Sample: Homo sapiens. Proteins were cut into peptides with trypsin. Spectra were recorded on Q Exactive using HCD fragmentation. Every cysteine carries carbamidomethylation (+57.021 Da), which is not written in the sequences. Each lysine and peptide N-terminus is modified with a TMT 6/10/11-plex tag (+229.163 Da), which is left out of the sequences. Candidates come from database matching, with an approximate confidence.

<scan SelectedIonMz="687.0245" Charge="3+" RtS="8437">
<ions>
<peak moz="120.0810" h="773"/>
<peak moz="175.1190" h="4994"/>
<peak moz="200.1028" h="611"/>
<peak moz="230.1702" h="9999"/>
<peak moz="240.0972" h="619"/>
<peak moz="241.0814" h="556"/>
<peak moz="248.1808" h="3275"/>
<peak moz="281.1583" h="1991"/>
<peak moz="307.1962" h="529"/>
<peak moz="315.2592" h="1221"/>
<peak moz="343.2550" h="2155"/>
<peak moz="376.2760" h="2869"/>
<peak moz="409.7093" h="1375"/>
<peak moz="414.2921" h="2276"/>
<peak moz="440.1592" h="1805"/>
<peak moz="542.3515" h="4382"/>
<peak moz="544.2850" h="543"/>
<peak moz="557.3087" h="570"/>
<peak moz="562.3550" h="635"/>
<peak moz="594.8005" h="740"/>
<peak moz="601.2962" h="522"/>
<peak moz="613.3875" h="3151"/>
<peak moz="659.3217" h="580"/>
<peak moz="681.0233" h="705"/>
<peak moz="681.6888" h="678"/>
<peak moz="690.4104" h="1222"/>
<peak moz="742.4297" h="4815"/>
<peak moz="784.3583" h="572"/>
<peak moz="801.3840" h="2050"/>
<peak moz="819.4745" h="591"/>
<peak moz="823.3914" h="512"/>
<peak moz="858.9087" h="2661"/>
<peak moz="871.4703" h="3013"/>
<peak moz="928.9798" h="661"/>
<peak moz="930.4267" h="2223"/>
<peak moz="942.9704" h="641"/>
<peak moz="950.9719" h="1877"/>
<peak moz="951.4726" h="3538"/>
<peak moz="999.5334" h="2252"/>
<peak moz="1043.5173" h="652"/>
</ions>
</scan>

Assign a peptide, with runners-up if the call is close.
LAQAEEQLEQETRER 99%

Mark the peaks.
mz,ion
175.1190,y1
281.1583,y4++
409.7093,y6++
594.8005,y9++
659.3217,y10++
823.3914,y13++
858.9087,y14++
343.2550,b1
414.2921,b2
542.3515,b3
613.3875,b4
742.4297,b5
871.4703,b6
999.5334,b7
942.9704,b14++
544.2850,y4-NH3
801.3840,y6-NH3
930.4267,y7-NH3
1043.5173,y8-NH3
315.2592,a1
681.0233,parent-H2O+++
200.1028,int(AQ)
230.1702,whole tag

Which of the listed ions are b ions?
b1, b2, b3, b4, b5, b6, b7 and b14.